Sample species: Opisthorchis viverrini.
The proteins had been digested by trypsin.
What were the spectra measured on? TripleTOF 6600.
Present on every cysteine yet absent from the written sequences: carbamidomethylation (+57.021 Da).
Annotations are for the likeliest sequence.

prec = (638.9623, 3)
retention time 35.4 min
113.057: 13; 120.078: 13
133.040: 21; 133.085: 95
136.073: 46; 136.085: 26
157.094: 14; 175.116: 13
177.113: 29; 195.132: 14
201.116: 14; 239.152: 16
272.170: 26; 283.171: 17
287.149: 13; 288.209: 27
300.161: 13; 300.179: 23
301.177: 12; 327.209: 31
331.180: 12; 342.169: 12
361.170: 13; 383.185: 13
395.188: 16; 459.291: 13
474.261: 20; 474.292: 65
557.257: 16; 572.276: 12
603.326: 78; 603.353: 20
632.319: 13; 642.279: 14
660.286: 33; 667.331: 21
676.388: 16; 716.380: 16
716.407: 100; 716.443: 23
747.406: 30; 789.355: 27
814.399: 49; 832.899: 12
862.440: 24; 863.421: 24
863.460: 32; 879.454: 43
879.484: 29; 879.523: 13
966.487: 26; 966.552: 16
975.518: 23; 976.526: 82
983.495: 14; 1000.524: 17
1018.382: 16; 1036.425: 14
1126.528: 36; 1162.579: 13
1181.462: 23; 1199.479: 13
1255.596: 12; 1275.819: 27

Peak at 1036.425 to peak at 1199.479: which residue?
Gap: 163.054 | Match: tyrosine (Y) | Residue mass: 163.063

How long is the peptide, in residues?
Its length is 15 residues.

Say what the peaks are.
[(136.073, "imm Y"), (175.116, "y1"), (288.209, "y2"), (474.292, "y3"), (603.326, "y4"), (642.279, "b6-H2O"), (716.407, "y5"), (789.355, "b7"), (832.899, "y13-H2O^2"), (862.440, "y6-NH3"), (879.484, "y6"), (966.487, "y7"), (1018.382, "b9-H2O"), (1036.425, "b9"), (1126.528, "y8"), (1181.462, "b10-H2O"), (1199.479, "b10"), (1255.596, "y9")]

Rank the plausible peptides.
TMQEGIECSYLEWLR (confidence 0.99)